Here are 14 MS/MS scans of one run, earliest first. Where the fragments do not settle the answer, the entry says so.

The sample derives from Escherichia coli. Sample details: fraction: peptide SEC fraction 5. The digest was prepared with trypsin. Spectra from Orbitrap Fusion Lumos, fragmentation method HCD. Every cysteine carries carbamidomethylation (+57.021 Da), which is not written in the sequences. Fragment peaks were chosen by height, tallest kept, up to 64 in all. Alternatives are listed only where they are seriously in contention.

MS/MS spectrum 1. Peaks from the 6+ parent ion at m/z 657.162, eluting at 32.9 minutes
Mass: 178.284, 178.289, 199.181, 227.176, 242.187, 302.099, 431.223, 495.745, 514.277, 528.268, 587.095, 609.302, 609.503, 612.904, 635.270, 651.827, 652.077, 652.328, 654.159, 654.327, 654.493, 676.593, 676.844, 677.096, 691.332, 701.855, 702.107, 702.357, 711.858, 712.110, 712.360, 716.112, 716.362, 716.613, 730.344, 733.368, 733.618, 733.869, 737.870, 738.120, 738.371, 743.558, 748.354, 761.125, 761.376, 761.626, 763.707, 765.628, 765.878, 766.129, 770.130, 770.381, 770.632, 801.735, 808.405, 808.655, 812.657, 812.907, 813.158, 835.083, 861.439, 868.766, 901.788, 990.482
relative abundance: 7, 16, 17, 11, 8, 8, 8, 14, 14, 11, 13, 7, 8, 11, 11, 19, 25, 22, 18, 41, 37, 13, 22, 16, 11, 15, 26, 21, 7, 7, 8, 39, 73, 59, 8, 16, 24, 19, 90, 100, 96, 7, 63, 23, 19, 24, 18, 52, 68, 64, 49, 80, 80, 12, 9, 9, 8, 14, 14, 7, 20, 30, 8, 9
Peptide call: LLDDAYGIESGTVTTIHSAMHDQQVIDAYHPDLRR 90%
Identified fragments: 199.181 is a2, 227.176 is b2, 514.277 is y8²⁺, 528.268 is b5, 654.159 is precursor-H2O⁶⁺, 654.327 is precursor-NH3⁶⁺, 654.493 is precursor-NH3⁶⁺ 13C, 691.332 is b6, 730.344 is b7-H2O, 748.354 is b7, 763.707 is y19³⁺, 835.083 is y21³⁺, 861.439 is b8, 868.766 is y22³⁺, 901.788 is y23³⁺, 990.482 is b9

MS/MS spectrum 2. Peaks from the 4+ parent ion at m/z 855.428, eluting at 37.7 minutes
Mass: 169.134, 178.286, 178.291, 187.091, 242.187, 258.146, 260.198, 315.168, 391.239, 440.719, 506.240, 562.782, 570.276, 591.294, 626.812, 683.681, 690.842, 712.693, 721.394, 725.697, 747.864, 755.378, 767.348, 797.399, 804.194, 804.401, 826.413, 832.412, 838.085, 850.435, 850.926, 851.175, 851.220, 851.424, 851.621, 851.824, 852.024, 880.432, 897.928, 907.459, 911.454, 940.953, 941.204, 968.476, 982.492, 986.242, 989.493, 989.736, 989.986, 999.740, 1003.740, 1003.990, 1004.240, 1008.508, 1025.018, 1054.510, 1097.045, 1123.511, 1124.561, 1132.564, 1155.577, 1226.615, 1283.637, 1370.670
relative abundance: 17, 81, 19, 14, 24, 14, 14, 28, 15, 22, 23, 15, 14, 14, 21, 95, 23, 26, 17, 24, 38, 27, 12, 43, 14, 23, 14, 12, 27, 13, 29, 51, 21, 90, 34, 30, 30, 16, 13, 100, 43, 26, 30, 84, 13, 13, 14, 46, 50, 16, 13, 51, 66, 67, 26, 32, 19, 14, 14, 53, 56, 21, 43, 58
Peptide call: REAEGSHIMLGAQNVDLNLSGAFTGETSAAMLK 99%
Identified fragments: 242.187 is y2-H2O, 258.146 is internal LSG, 260.198 is y2, 315.168 is internal NLS, 391.239 is y3, 440.719 is b8²⁺, 506.240 is b9²⁺, 562.782 is b10²⁺, 570.276 is b16³⁺, 591.294 is b11²⁺, 626.812 is b12²⁺, 683.681 is b19³⁺, 690.842 is b13²⁺, 712.693 is b20³⁺, 721.394 is y7, 747.864 is b14²⁺, 755.378 is b22³⁺, 767.348 is b7, 797.399 is b15²⁺, 804.401 is b23³⁺, 838.085 is b24³⁺, 850.435 is y8, 850.926 is precursor-H2O⁴⁺, 851.175 is precursor-NH3⁴⁺, 851.424 is precursor-NH3⁴⁺ 13C, 880.432 is b8, 907.459 is y9, 911.454 is b17²⁺, 968.476 is b18²⁺, 1008.508 is y10, 1025.018 is b19²⁺, 1097.045 is b21²⁺, 1124.561 is b10, 1132.564 is b22²⁺, 1155.577 is y11, 1226.615 is y12, 1283.637 is y13, 1370.670 is y14

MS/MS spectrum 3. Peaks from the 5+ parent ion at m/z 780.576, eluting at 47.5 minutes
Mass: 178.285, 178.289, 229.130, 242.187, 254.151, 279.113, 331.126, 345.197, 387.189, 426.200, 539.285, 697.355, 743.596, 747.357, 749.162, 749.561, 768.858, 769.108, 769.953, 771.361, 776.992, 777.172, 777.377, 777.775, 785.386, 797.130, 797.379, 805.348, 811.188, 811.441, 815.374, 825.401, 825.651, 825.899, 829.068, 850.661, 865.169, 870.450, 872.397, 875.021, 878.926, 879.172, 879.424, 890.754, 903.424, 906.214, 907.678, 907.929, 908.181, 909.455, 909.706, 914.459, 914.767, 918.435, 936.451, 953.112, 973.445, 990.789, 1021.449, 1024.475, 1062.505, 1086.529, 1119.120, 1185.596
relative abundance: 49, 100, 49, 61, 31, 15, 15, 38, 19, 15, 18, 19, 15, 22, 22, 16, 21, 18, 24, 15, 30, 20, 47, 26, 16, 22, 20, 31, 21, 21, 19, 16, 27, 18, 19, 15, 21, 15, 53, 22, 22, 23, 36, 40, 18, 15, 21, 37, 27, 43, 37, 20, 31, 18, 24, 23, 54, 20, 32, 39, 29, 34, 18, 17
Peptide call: ASLDGGTLLTNDAGEMLFAEHHFSAGPLQITTCMHR 60%
Identified fragments: 254.151 is b3-H2O, 387.189 is b4, 426.200 is b5-H2O, 697.355 is b8-H2O, 747.357 is y19³⁺, 777.172 is precursor-NH3⁵⁺, 777.377 is precursor-NH3⁵⁺ 13C, 805.348 is y6, 890.754 is y23³⁺, 918.435 is y7, 990.789 is y26³⁺, 1024.475 is y27³⁺

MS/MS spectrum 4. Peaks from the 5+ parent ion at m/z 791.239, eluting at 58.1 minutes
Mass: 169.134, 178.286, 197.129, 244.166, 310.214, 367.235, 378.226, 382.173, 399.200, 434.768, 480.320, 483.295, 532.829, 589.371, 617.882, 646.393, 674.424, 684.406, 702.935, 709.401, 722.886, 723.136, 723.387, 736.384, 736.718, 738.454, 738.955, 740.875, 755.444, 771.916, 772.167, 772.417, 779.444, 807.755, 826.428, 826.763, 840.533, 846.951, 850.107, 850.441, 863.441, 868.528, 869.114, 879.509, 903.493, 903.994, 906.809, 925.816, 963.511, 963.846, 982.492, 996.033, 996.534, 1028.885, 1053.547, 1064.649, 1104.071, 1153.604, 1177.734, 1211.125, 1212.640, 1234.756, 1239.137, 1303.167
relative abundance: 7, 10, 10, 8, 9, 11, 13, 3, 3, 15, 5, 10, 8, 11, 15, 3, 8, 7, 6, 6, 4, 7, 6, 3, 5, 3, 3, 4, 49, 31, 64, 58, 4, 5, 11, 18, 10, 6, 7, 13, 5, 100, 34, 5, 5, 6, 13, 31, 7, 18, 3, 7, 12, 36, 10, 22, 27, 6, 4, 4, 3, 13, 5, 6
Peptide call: RITEALAIPVIGIGAGNVTDGQILVMHDAFGITGGHIPK 99%
Identified fragments: 169.134 is internal PV-CO, 197.129 is internal PV, 244.166 is y2, 310.214 is internal IPV, 367.235 is internal PVIG, 378.226 is b7²⁺, 434.768 is b8²⁺, 480.320 is internal PVIGI, 483.295 is b9²⁺, 532.829 is b10²⁺, 589.371 is b11²⁺, 617.882 is b12²⁺, 674.424 is b13²⁺, 684.406 is b6, 702.935 is b14²⁺, 709.401 is y7, 736.384 is y21³⁺, 736.718 is y21³⁺ 13C, 738.454 is b15²⁺, 738.955 is b15²⁺ 13C, 740.875 is y14²⁺, 755.444 is b7, 826.428 is y24³⁺, 826.763 is y24³⁺ 13C, 840.533 is a8, 846.951 is y16²⁺, 850.107 is y25³⁺, 850.441 is y25³⁺ 13C, 868.528 is b8, 869.114 is y26³⁺, 879.509 is y9, 903.493 is y17²⁺, 903.994 is y17²⁺ 13C, 906.809 is y27³⁺, 925.816 is y28³⁺, 963.511 is y29³⁺, 963.846 is y29³⁺ 13C, 996.033 is y19²⁺, 996.534 is y30³⁺, 1028.885 is y31³⁺, 1053.547 is y20²⁺, 1064.649 is b10, 1104.071 is y21²⁺, 1153.604 is y22²⁺, 1177.734 is b11, 1212.640 is y12, 1234.756 is b12, 1239.137 is y24²⁺, 1303.167 is y26²⁺

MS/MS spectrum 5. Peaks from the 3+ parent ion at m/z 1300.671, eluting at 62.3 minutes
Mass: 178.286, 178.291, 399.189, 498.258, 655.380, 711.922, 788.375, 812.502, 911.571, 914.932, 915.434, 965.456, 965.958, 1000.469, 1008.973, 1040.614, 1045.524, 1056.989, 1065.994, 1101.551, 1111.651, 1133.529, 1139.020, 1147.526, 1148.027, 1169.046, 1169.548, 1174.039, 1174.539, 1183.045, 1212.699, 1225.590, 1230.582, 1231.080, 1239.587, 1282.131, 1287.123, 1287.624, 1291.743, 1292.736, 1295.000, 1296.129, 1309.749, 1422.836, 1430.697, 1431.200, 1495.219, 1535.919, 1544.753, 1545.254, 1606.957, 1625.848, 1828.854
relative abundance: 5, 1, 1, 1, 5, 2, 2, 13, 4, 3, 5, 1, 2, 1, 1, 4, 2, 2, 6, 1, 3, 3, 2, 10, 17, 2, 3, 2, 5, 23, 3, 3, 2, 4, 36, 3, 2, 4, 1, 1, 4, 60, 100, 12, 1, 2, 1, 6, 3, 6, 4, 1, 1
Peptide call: FAGDLFHTRPLEEEADTSNYALIPTAEVPLTNLVR 90%
Identified fragments: 399.189 is internal PTAE, 498.258 is internal PTAEV, 655.380 is y12²⁺, 711.922 is y13²⁺, 788.375 is b7, 812.502 is y7, 911.571 is y8, 914.932 is b16²⁺, 915.434 is b16²⁺ 13C, 965.456 is b17²⁺, 965.958 is b17²⁺ 13C, 1008.973 is b18²⁺, 1040.614 is y9, 1045.524 is b9, 1056.989 is b19-H2O²⁺, 1065.994 is b19²⁺, 1111.651 is y10, 1139.020 is b20-NH3²⁺, 1147.526 is b20²⁺, 1148.027 is b20²⁺ 13C, 1174.039 is b21-H2O²⁺, 1174.539 is b21-NH3²⁺, 1183.045 is b21²⁺, 1212.699 is y11, 1230.582 is b22-H2O²⁺, 1231.080 is b22-NH3²⁺, 1239.587 is b22²⁺, 1287.123 is b23-H2O²⁺, 1287.624 is b23-NH3²⁺, 1291.743 is y12-H2O, 1292.736 is y12-NH3, 1295.000 is precursor-NH3³⁺, 1296.129 is b23²⁺, 1309.749 is y12, 1422.836 is y13, 1430.697 is b26²⁺, 1431.200 is b26²⁺ 13C, 1495.219 is b27²⁺, 1535.919 is y14, 1544.753 is b28²⁺, 1545.254 is b28²⁺ 13C, 1606.957 is y15, 1828.854 is b16

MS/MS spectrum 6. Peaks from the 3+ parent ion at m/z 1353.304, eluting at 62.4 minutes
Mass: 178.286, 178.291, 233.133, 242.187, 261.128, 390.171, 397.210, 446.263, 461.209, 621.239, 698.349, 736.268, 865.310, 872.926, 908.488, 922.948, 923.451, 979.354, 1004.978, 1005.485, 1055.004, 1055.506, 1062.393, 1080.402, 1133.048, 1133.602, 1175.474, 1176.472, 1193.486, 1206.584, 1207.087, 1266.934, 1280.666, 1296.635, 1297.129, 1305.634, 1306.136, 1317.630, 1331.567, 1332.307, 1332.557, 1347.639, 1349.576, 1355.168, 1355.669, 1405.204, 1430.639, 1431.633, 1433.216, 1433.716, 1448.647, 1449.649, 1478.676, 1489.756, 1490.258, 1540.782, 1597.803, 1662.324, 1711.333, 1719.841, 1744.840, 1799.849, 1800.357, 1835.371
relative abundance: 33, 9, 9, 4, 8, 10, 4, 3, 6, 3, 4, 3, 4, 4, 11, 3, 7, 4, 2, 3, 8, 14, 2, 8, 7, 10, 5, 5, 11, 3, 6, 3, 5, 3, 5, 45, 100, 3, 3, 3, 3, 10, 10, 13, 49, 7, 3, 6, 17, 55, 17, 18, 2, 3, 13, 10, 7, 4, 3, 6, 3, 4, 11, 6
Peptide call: M[+15.9949]IEACDENTIGVVPTFGVTYTGNYEFPQPLHDALDK 99%
Identified fragments: 233.133 is a2, 261.128 is b2, 390.171 is b3, 397.210 is b4-CH4SO, 446.263 is y4, 461.209 is b4, 621.239 is b5, 698.349 is y6, 736.268 is b6, 865.310 is b7, 908.488 is y8, 922.948 is y16²⁺, 923.451 is y16²⁺ 13C, 979.354 is b8, 1055.004 is y18²⁺, 1055.506 is y18²⁺ 13C, 1062.393 is b9-H2O, 1080.402 is b9, 1133.048 is y20²⁺, 1133.602 is y10, 1175.474 is b10-H2O, 1176.472 is b10-H2O 13C, 1193.486 is b10, 1206.584 is y21²⁺, 1207.087 is y21²⁺ 13C, 1280.666 is y11, 1296.635 is y23-H2O²⁺, 1297.129 is y23-NH3²⁺, 1305.634 is y23²⁺, 1306.136 is y23²⁺ 13C, 1331.567 is b12-H2O, 1332.557 is b12-NH3, 1347.639 is precursor-NH3³⁺, 1349.576 is b12, 1355.168 is y24²⁺, 1430.639 is b13-H2O, 1433.216 is y26²⁺, 1433.716 is y26²⁺ 13C, 1448.647 is b13, 1449.649 is b13 13C, 1489.756 is y27²⁺

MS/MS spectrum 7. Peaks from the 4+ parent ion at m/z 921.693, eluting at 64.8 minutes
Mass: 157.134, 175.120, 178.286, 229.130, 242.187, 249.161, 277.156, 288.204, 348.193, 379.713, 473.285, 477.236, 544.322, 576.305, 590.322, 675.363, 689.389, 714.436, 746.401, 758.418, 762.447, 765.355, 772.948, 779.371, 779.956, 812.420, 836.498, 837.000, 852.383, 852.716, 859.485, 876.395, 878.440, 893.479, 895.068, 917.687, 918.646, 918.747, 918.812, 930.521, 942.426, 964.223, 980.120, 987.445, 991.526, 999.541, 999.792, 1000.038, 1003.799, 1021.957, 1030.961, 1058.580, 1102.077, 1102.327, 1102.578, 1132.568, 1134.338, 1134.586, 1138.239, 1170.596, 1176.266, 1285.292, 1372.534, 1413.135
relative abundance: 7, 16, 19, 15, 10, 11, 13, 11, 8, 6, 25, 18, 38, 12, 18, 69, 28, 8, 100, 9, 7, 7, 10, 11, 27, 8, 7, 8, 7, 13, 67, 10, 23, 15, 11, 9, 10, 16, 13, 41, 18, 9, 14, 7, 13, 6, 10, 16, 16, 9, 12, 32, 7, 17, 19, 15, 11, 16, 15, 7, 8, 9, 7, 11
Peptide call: IYAELVGFGMSSDAYHMTSPPENGAGAALAMANALR 90%
Identified fragments: 175.120 is y1, 249.161 is a2, 277.156 is b2, 288.204 is y2, 348.193 is b3, 473.285 is y4, 477.236 is b4, 544.322 is y5, 590.322 is b5, 675.363 is y6, 689.389 is b6, 812.420 is y17²⁺, 859.485 is y8, 893.479 is b8, 930.521 is y9, 980.120 is y29³⁺, 987.445 is b18²⁺, 1021.957 is b19-H2O²⁺, 1030.961 is b19²⁺, 1058.580 is y11, 1413.135 is b28²⁺

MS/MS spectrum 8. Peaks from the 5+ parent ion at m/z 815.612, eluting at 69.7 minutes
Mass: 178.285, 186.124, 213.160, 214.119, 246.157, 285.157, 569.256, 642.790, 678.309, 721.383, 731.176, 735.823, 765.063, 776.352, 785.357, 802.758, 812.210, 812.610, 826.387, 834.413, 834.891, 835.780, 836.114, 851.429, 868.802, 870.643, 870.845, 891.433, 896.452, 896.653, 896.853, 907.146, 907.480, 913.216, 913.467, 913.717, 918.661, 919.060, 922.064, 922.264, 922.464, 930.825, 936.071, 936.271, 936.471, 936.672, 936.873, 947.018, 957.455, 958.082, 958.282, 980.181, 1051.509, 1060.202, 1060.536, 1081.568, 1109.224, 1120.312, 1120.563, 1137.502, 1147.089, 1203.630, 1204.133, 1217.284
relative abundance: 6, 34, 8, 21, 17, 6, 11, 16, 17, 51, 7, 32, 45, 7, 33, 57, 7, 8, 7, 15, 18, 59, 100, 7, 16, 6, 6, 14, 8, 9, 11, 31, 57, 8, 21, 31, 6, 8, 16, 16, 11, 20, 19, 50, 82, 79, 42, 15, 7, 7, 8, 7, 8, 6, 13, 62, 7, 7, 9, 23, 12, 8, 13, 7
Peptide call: ATPHINAEMGDFADVVLMPGDPLRAKYIAETFLEDAR 90%
Identified fragments: 213.160 is internal VL, 246.157 is y2, 569.256 is b11²⁺, 642.790 is b12²⁺, 678.309 is b13²⁺, 721.383 is y19³⁺, 735.823 is b14²⁺, 765.063 is y20³⁺, 776.352 is b15-H2O²⁺, 785.357 is b15²⁺, 802.758 is y21³⁺, 812.210 is precursor-NH3⁵⁺, 834.413 is b8, 834.891 is b16²⁺, 835.780 is y22³⁺, 836.114 is y22³⁺ 13C, 851.429 is y7, 868.802 is y23³⁺, 891.433 is b17²⁺, 907.146 is y24³⁺, 907.480 is y24³⁺ 13C, 930.825 is y25³⁺, 947.018 is y16²⁺, 1051.509 is y9, 1081.568 is y19²⁺, 1137.502 is b11, 1147.089 is y20²⁺, 1203.630 is y21²⁺, 1204.133 is y21²⁺ 13C

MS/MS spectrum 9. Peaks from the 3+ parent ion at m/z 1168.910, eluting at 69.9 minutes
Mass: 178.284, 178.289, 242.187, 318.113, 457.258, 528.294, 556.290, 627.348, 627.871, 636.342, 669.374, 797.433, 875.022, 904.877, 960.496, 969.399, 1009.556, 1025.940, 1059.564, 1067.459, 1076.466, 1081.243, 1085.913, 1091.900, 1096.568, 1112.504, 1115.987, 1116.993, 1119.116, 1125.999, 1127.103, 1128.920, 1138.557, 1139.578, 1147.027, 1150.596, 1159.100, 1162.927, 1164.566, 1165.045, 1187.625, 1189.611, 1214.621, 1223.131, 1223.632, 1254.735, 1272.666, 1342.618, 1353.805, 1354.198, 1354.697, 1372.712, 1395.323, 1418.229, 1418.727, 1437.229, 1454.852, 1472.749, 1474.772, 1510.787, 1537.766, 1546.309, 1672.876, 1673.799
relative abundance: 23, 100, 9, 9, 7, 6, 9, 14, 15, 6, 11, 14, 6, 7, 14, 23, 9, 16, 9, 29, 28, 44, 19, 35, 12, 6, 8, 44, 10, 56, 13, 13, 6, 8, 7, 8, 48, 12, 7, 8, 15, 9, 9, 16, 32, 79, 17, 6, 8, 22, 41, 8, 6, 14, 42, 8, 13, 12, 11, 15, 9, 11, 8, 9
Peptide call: MGELMAESHASMRDDFEITVPQIDTLVEIVK 60%
Identified fragments: 318.113 is b3, 627.871 is y11²⁺, 904.877 is b16²⁺, 969.399 is b17²⁺, 1025.940 is b18²⁺, 1067.459 is b19-H2O²⁺, 1076.466 is b19²⁺, 1116.993 is b20-H2O²⁺, 1125.999 is b20²⁺, 1254.735 is y11, 1353.805 is y12, 1454.852 is y13, 1537.766 is y27²⁺
Likely co-fragmented peptide: AVGWAALQYVQPGTIVGVGTGSTAAHFIDALGTM[+15.9949]K/3 at m/z 1168.61, with 556.290 is b6, 636.342 is y6, 669.374 is b7, 797.433 is b8, 960.496 is b9, 1059.564 is b10, 1187.625 is b11

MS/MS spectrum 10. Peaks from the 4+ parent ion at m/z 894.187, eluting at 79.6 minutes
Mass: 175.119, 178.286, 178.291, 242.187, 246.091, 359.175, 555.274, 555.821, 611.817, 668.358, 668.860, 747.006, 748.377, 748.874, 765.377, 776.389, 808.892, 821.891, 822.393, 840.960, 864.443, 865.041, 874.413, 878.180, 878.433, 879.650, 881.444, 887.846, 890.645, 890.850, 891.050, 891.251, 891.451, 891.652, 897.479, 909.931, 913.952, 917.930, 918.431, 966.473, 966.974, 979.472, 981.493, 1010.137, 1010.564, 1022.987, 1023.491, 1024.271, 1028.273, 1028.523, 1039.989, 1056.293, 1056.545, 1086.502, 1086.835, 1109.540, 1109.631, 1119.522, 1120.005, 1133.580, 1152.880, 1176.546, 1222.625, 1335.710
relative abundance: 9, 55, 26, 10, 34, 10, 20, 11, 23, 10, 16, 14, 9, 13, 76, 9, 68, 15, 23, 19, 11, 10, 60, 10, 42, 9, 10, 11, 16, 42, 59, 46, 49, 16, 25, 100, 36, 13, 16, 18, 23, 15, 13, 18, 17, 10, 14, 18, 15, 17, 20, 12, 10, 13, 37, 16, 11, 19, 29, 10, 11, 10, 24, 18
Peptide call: DM[+15.9949]IQNHLLQILCM[+15.9949]IAMSPPSDLSADSIRDEK 90%
Identified fragments: 555.274 is b9²⁺, 611.817 is b10²⁺, 668.358 is b11²⁺, 668.860 is b11²⁺ 13C, 747.006 is y20³⁺, 748.377 is b12²⁺, 748.874 is b12²⁺ 13C, 765.377 is y14²⁺, 808.892 is y15²⁺, 821.891 is b13²⁺, 822.393 is y22³⁺, 874.413 is y16²⁺, 878.180 is precursor-CH4SO⁴⁺, 878.433 is b14²⁺, 909.931 is y17²⁺, 913.952 is b15²⁺, 966.473 is y18²⁺, 966.974 is y18²⁺ 13C, 979.472 is b16²⁺, 1022.987 is b17²⁺, 1023.491 is b17²⁺ 13C, 1039.989 is y19²⁺, 1109.540 is b9, 1120.005 is y20²⁺, 1133.580 is y10, 1176.546 is y21²⁺, 1222.625 is b10, 1335.710 is b11

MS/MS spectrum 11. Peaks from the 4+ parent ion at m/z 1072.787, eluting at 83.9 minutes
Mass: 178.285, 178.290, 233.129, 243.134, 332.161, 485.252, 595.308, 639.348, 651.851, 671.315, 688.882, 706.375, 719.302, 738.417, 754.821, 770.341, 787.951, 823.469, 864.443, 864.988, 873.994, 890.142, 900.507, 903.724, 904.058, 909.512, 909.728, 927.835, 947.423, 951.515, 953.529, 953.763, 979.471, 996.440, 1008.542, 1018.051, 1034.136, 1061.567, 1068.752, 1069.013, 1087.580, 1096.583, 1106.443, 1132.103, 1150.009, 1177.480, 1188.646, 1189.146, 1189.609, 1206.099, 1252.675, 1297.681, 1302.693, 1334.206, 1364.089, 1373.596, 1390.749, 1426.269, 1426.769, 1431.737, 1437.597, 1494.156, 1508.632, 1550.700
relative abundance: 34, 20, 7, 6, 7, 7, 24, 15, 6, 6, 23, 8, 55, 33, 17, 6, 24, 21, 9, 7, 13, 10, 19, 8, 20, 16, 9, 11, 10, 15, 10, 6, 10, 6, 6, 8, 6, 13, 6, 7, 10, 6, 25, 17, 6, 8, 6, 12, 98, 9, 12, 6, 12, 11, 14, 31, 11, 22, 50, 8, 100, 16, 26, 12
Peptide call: KLEEHGALANTIVVVATASESAALQYLAPYAGCAM[+15.9949]GEYFR 90%
Identified fragments: 243.134 is internal LE, 332.161 is internal APY, 485.252 is y3, 639.348 is b12²⁺, 671.315 is y5, 688.882 is b13²⁺, 719.302 is y12²⁺, 738.417 is b14²⁺, 754.821 is y13²⁺, 787.951 is b15²⁺, 823.469 is b16²⁺, 864.988 is b17-H2O²⁺, 873.994 is b17²⁺, 900.507 is b18-H2O²⁺, 909.512 is b18²⁺, 1008.542 is b20-H2O²⁺, 1061.567 is b31³⁺, 1087.580 is b22-H2O²⁺, 1096.583 is b22²⁺, 1106.443 is y9, 1132.103 is b23²⁺, 1177.480 is y10, 1188.646 is b24²⁺, 1189.146 is b24²⁺ 13C, 1252.675 is b25²⁺, 1334.206 is b26²⁺, 1373.596 is y12-CH4SO, 1390.749 is b27²⁺, 1426.269 is b28²⁺, 1426.769 is b28²⁺ 13C, 1437.597 is y12, 1508.632 is y13
Likely co-fragmented peptide: EPISMETPIGDDEDSHLGDFIEDTTLELPLDSATTESLR/4 at m/z 1073.01, with 706.375 is y6, 864.443 is y8, 979.471 is y9, 1189.609 is y11, 1302.693 is y12, 1431.737 is y13

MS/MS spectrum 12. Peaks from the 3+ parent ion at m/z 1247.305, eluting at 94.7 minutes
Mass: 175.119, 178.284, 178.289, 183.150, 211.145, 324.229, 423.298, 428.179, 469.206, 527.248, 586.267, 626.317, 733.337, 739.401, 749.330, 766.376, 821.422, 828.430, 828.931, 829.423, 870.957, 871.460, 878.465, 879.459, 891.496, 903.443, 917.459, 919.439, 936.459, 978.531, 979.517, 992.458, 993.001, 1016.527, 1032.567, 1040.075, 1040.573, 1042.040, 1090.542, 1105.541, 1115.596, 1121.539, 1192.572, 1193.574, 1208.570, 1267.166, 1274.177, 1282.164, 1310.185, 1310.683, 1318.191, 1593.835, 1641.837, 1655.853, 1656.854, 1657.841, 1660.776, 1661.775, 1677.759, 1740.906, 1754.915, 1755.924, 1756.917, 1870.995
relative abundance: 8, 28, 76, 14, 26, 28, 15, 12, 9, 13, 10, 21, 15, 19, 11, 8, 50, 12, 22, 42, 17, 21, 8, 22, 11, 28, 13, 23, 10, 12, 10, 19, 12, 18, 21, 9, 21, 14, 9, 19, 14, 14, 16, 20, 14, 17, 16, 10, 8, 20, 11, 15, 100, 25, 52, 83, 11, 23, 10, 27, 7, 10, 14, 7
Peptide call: ALM[+15.9949]M[+15.9949]STNNILSPANGEPIIVPSQDVVLGLYYMTR 55%; or ALMM[+15.9949]STNNILSPANGEPIIVPSQDVVLGLYYM[+15.9949]TR 10%; or ALM[+15.9949]MSTNNILSPANGEPIIVPSQDVVLGLYYM[+15.9949]TR 5%; or ALMM[+15.9949]STNNILSPANGEP[+15.9949]IIVPSQDVVLGLYYMTR 5%
Identified fragments, taking the likeliest candidate: 175.119 is y1, 324.229 is internal PII, 423.298 is internal PIIV, 428.179 is internal PSQD, 469.206 is internal PANGE, 527.248 is internal PSQDV, 626.317 is internal PSQDVV, 733.337 is y5, 821.422 is y14²⁺, 870.957 is y15²⁺, 871.460 is y15²⁺ 13C, 903.443 is y7, 1016.527 is y8, 1032.567 is y18²⁺, 1115.596 is y9, 1121.539 is b10, 1208.570 is b11, 1310.185 is y24²⁺, 1310.683 is y24²⁺ 13C, 1641.837 is y14, 1740.906 is y15

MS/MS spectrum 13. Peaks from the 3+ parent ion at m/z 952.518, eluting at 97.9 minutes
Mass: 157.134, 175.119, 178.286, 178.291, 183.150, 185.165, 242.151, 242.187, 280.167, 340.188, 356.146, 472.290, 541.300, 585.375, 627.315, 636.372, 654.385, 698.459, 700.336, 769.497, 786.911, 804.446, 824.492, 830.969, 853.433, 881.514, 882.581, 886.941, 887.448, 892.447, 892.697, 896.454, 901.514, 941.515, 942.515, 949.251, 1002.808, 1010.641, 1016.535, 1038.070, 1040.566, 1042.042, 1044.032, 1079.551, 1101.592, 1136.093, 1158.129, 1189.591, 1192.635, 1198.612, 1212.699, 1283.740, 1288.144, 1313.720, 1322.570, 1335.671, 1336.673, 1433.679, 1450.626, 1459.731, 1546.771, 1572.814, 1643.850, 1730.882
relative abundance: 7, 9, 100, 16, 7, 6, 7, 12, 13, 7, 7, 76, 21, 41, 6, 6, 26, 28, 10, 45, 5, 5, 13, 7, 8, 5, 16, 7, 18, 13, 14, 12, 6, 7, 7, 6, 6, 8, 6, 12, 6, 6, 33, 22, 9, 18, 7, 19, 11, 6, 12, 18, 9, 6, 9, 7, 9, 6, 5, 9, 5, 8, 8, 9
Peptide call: SGSPLVIGLGMGENFIASDQLALLPVTR 99%
Identified fragments: 175.119 is y1, 242.151 is internal QL, 472.290 is y4, 541.300 is b6, 585.375 is y5, 636.372 is b7-H2O, 654.385 is b7, 698.459 is y6, 769.497 is y7, 824.492 is b9, 881.514 is b10, 882.581 is y8, 1010.641 is y9, 1016.535 is y19²⁺, 1101.592 is y21²⁺, 1158.129 is y22²⁺, 1198.612 is b13, 1212.699 is y11, 1283.740 is y12, 1459.731 is b15, 1572.814 is b16, 1643.850 is b17, 1730.882 is b18

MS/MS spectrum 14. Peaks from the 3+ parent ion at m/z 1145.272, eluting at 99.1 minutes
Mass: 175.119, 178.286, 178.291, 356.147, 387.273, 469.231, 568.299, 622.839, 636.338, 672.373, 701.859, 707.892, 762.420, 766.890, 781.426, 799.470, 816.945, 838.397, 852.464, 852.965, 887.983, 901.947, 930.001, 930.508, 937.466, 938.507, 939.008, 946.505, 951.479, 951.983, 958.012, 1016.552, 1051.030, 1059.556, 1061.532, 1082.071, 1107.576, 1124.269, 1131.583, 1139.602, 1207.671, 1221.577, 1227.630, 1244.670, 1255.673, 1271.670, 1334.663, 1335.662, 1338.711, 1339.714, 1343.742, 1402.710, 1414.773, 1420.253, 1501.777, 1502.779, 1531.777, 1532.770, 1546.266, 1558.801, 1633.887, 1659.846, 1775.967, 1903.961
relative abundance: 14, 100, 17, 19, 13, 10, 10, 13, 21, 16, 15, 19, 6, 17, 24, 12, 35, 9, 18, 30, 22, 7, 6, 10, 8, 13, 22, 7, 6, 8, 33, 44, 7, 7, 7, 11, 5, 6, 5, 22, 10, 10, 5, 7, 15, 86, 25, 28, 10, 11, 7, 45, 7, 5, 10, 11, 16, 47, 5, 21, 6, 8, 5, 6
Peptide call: FPIGISFPAGSGLVAFAAATGVMPLDM[+15.9949]PESVLVR 75%; or PFIGISFPAGSGLVAFAAATGVMPLDM[+15.9949]PESVLVR 10%
Identified fragments, taking the likeliest candidate: 175.119 is y1, 387.273 is y3, 636.338 is y11²⁺, 701.859 is y12²⁺, 762.420 is b7, 799.470 is y7, 930.508 is b9, 946.505 is y8, 1061.532 is y9, 1131.583 is b12, 1139.602 is precursor-NH3³⁺, 1207.671 is y11-CH4SO, 1244.670 is b13, 1271.670 is y11, 1338.711 is y12-CH4SO, 1339.714 is y12-CH4SO 13C, 1343.742 is b14, 1402.710 is y12, 1414.773 is b15, 1501.777 is y13, 1502.779 is y13 13C, 1558.801 is y14, 1659.846 is y15